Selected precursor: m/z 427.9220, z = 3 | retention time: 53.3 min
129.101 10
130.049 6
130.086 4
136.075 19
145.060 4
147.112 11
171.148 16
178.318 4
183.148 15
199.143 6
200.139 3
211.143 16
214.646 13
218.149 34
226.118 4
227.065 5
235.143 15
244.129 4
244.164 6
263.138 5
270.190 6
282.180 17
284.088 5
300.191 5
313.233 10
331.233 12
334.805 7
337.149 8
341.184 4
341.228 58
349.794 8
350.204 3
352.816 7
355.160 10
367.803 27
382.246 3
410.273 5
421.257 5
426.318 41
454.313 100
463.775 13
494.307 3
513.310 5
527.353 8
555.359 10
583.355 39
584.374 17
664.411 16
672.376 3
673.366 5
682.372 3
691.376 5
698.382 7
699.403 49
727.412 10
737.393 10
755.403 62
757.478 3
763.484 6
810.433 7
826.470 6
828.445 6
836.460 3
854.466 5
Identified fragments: 129.10: y1-H2O; 130.09: y1-NH3; 147.11: y1; 183.15: int(PL-CO); 200.14: y2-H2O; 211.14: int(PL); 214.65: y4^2; 218.15: y2; 270.19: b2; 282.18: int(PLA); 313.23: a3; 331.23: y3; 341.18: b6-NH3^2; 341.23: b3; 350.20: y7^2; 410.27: y4-H2O; 426.32: a4; 454.31: b4; 527.35: y5; 555.36: a5; 583.36: b5; 584.37: y6; 682.37: y7-NH3; 698.38: b6; 699.40: y7; 727.41: a7; 737.39: b7-H2O; 755.40: b7; 810.43: y8-H2O; 826.47: a8; 828.45: y8; 836.46: b8-H2O; 854.47: b8
Best candidate: RLALEN(deam)GVPLAK (very strong, 99%)
Monoisotopic mass: 1280.7452 Da
Cleavages seen: 10 of 11
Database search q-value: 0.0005

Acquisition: Species in the dataset: Yarrowia lipolytica and Rhodotorula toruloides. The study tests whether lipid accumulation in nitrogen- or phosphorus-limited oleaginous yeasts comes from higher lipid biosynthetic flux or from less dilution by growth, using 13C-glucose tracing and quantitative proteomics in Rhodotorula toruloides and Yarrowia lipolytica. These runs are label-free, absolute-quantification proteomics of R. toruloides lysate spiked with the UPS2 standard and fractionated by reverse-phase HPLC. Sample details: strain: IFO0880; material: cells; method: label-free data-dependent acquisition, Orbitrap Fusion Lumos. The peptides come from proteins digested with trypsin. For these spectra the fragmentation method was HCD.